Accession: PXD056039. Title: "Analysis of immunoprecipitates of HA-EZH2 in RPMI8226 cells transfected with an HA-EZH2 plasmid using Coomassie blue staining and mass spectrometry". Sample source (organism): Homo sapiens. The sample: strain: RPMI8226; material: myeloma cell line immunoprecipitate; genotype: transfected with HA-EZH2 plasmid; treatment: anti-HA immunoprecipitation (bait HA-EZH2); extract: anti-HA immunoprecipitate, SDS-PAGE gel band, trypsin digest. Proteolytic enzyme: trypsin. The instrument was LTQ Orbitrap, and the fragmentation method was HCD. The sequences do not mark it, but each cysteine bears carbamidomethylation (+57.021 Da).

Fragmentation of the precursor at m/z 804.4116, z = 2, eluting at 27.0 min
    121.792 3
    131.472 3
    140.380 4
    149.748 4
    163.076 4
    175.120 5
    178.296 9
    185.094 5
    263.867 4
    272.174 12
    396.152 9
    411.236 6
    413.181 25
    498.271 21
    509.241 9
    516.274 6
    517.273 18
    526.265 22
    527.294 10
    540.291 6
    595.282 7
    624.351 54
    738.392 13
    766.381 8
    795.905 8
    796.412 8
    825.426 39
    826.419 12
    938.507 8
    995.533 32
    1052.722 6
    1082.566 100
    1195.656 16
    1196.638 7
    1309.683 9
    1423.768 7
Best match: SPNNISGISNPPGTPR
Estimated confidence: near certain, 99%
Matched intensity: 81%
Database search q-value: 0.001
Protein match: Single-stranded DNA-binding protein 3 (SSBP3, Q9BWW4)
Measured neutral mass: 1606.809 Da
Peptide ends: one end was not made by the enzyme
Order taken from the database: S1-P2, P12-T14
Explained peaks:
    121.792 3 = none
    131.472 3 = none
    140.380 4 = none
    149.748 4 = none
    163.076 4 = none
    175.120 5 = y(1)
    178.296 9 = none
    185.094 5 = b(2)
    263.867 4 = none
    272.174 12 = y(2)
    396.152 9 = b(4)-NH3
    411.236 6 = none
    413.181 25 = b(4)
    498.271 21 = y(10)²⁺
    509.241 9 = b(5)-NH3
    516.274 6 = none
    517.273 18 = none
    526.265 22 = b(5)
    527.294 10 = y(5)
    540.291 6 = none
    595.282 7 = b(6)-H2O
    624.351 54 = y(6)
    738.392 13 = y(7)
    766.381 8 = b(8)-NH3
    795.905 8 = prec-NH3²⁺
    796.412 8 = prec-NH3²⁺ 13C
    825.426 39 = y(8)
    826.419 12 = none
    938.507 8 = y(9)
    995.533 32 = y(10)
    1052.722 6 = none
    1082.566 100 = y(11)
    1195.656 16 = y(12)
    1196.638 7 = none
    1309.683 9 = y(13)
    1423.768 7 = none